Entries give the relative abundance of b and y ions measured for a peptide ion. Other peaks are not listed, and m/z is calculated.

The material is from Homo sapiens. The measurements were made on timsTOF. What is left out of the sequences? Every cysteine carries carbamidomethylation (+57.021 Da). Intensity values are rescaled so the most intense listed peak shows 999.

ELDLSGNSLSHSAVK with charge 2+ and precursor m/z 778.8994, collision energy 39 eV
246.181 583 y2
317.218 402 y3
358.161 684 b3
404.250 617 y4
471.245 563 b4
541.309 825 y5
558.277 416 b5
628.341 999 y6
729.341 563 b7
741.425 355 y7
816.373 335 b8
828.457 255 y8
942.500 389 y9
999.522 684 y10
1016.490 986 b10
1086.554 657 y11
1199.638 684 y12
1311.618 570 b13
1314.665 838 y13
1410.686 309 b14

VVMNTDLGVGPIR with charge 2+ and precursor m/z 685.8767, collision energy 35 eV
385.256 516 y3
442.277 477 y4
444.228 267 b4
541.346 999 y5
545.275 280 b5
598.367 312 y6
660.302 547 b6
711.451 465 y7
773.386 331 b7
826.478 706 y8
927.526 452 y9
986.498 375 b10
1041.569 325 y10
1172.609 623 y11
1271.678 395 y12

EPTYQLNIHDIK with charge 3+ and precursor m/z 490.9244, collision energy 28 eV
227.103 605 b2
260.197 732 y2
426.751 647 y7^2+
490.780 999 y8^2+
512.283 605 y4
572.311 591 y9^2+
622.835 654 y10^2+
625.367 894 y5
671.362 190 y11^2+
739.410 387 y6
852.494 422 y7
980.552 380 y8
1244.663 436 y10

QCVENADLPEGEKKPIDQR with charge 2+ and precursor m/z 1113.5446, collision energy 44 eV
303.178 774 y2
517.208 999 b4
628.341 351 y5
756.436 612 y6
817.315 288 b7
930.399 882 b8
1296.691 567 y11

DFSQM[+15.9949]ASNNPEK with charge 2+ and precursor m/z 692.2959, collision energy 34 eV
373.208 976 y3
625.229 507 b5
688.326 398 y6
696.266 242 b6
759.363 999 y7
783.298 343 b7
906.399 359 y8
1011.384 539 b9
1034.457 507 y9
1121.489 382 y10

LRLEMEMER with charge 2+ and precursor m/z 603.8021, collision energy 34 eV
304.162 325 y2
383.277 479 b3
435.202 280 y3
512.319 999 b4
564.245 398 y4
643.360 511 b5
695.285 357 y5
772.402 267 b6
824.328 271 y6
903.443 335 b7
937.412 384 y7
1032.485 520 b8

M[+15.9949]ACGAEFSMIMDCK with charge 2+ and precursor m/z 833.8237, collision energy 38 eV
307.143 689 y2
379.110 556 b3
422.170 823 y3
436.132 605 b4
507.169 218 b5
553.211 999 y4
636.212 535 b6
666.295 542 y5
783.280 331 b7
797.335 310 y6
870.312 387 b8
884.367 457 y7
1031.436 605 y8
1114.437 605 b10
1160.479 281 y9
1231.516 232 y10
1245.477 211 b11
1288.537 886 y11
1448.568 373 y12